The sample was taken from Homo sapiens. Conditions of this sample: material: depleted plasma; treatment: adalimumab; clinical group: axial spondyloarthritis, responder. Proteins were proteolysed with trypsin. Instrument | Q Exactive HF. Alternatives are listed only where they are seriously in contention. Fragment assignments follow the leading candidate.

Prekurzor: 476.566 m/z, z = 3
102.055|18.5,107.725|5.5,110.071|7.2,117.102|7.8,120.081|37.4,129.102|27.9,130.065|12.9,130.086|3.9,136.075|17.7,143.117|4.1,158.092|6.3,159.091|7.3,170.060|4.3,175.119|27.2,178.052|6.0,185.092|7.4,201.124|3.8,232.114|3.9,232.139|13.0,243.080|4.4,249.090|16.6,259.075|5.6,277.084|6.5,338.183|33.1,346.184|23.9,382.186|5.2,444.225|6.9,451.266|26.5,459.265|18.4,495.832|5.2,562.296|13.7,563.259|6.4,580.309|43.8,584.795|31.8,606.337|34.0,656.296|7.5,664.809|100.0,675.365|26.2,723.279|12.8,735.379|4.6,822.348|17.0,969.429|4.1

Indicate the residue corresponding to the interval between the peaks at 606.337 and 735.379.
Subtraction gives 129.042, which matches the residue mass of glutamate (E) (129.043).

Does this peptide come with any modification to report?
Yes, list carbamidomethylation on C2.

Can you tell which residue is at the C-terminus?
Arginine, i.e. R.

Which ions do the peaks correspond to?
102.055: immonium E
120.081: immonium F
136.075: immonium Y
158.092: y1-NH3
175.119: y1
232.114: a2
232.139: y2
346.184: y3
459.265: y4
563.259: internal NRYE
584.795: y9²⁺
606.337: y5
656.296: y10-NH3²⁺
664.809: y10²⁺
735.379: y6
822.348: b6
969.429: b7

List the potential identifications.
VC(cam)NRYEFLNGR
P(correct): 99%

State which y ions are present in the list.
y1, y2, y3, y4, y5, y6, y9 and y10.

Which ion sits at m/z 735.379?
The peak at m/z 735.379 is the ion y6, which here means the last 6 residues (EFLNGR), charge 1+.

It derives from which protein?
Plasminogen (PLG, P00747), residues 728 to 738.

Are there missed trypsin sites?
1 altogether: after R4.